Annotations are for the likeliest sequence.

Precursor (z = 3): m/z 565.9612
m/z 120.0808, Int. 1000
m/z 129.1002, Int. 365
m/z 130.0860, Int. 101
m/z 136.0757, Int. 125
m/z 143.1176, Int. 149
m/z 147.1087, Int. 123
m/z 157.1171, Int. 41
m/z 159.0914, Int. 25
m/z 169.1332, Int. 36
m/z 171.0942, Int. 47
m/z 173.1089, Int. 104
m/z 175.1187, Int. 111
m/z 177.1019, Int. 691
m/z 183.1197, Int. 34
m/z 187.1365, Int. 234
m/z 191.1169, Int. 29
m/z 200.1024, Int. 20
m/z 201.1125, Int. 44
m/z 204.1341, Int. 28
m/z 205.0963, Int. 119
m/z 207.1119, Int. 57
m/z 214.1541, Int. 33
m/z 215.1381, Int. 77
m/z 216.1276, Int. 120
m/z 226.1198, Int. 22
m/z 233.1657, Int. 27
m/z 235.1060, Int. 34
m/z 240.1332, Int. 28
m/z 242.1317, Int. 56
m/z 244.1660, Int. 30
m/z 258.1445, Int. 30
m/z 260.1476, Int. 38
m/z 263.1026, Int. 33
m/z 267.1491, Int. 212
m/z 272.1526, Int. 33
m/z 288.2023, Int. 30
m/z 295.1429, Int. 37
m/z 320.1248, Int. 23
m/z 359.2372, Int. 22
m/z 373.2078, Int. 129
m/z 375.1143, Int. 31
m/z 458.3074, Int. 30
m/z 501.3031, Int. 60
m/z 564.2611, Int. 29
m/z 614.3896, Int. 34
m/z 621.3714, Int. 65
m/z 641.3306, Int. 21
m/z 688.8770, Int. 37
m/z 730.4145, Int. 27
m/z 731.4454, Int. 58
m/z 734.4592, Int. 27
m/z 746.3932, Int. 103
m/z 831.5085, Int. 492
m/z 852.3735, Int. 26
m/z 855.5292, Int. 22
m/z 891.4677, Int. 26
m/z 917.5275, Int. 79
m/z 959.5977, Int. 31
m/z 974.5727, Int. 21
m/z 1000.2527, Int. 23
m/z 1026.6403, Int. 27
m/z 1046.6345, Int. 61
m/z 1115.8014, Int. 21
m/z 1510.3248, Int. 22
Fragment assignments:
- 175.1187: y(1) +R
- 288.2023: y(2) +I
- 359.2372: y(3) +A
- 458.3074: y(4) +V
- 621.3714: y(5) +Y
- 734.4592: y(6) +I
- 831.5085: y(7) +P
- 959.5977: y(8) +K
- 1046.6345: y(9) +S
- 688.8770: y(13)++
- 746.3932: y(14)++ +D
- 205.0963: b(2) +GF
- 320.1248: b(3) +D
- 177.1019: a(2)
- 235.1060: int(FD-CO)
- 263.1026: int(FD)
- 375.1143: int(DGSD)
- 120.0808: imm F
- 136.0757: imm Y
Matches: {"GFDGSDASKPIYVAIR": "99%"}
Matched intensity: 52%; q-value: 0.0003; Order not shown by the fragments: G1-F2, G4-A7

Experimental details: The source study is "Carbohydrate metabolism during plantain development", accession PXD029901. Organism of origin: Musa AAB Group. Sample details: material: fruit pulp; extract: phenol extraction, ammonium acetate precipitation, tryptic digest. Proteolysis was carried out with trypsin. Acquisition instrument: Q Exactive.